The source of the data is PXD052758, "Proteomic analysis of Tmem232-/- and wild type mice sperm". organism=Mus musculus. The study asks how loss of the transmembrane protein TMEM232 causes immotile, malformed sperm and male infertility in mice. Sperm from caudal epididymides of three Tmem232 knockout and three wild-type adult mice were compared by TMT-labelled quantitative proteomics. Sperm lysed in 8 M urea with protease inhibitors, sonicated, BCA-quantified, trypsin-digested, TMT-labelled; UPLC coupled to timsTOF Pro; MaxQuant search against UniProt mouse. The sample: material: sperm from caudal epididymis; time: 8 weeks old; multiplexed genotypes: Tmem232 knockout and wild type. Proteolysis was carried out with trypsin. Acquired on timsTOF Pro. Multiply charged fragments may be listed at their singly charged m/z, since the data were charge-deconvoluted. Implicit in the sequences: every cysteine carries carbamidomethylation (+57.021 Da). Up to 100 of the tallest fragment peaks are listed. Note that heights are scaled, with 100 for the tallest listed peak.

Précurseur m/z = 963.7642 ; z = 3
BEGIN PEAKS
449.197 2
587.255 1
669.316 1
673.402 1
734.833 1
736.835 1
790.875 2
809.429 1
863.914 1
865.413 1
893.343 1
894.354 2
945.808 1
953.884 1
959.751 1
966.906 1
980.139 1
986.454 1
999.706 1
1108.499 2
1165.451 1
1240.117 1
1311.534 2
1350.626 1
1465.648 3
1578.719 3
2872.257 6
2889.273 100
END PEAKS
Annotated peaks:
  449.20 y3 +CNR
  893.34 y6 +CFH
  1311.53 y10
  1465.65 b12
  1578.72 b13 +L
  2889.27 precursor
Call: KGLAYCETHYNQLFGDVCFHCNR
How sure: uncertain, 60%